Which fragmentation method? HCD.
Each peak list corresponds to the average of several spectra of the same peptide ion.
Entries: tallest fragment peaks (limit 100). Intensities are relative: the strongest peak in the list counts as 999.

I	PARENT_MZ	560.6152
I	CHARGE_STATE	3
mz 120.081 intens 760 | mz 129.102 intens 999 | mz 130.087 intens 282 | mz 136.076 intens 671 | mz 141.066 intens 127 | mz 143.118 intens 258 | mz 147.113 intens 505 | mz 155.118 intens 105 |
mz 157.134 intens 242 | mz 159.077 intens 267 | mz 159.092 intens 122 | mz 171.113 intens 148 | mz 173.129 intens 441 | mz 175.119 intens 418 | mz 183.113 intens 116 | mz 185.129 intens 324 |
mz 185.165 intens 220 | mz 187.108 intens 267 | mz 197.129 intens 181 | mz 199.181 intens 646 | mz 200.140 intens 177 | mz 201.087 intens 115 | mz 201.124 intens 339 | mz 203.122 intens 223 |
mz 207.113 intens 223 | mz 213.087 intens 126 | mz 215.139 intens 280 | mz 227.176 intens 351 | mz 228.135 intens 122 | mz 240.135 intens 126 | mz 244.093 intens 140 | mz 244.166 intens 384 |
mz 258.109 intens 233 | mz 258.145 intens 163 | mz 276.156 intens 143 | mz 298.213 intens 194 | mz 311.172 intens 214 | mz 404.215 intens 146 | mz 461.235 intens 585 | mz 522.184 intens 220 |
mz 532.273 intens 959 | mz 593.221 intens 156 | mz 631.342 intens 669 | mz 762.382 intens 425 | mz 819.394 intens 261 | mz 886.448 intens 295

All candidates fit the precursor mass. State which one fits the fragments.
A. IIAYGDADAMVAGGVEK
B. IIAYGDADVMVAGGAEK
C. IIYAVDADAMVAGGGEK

Option: B; peptide: IIAYGDADVMVAGGAEK. b and y ions with a match: 5 for A, 10 for B and 4 for C.

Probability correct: 99%
Explained peaks: y(1)-H2O = 129.102, y(1)-NH3 = 130.087, imm Y = 136.076, int(VA-CO) = 143.118, y(1) = 147.113, int(IA-CO) = 157.134, int(VA) = 171.113, int(IA) = 185.129, a(2) = 199.181, int(AE) = 201.087, b(2) = 227.176, int(VAG) = 228.135, int(GDA) = 244.093, int(GAE) = 258.109, y(2)-H2O = 258.145, y(2) = 276.156, b(3) = 298.213, y(4) = 404.215, y(5) = 461.235, y(6) = 532.273, y(7) = 631.342, y(8) = 762.382, b(8) = 819.394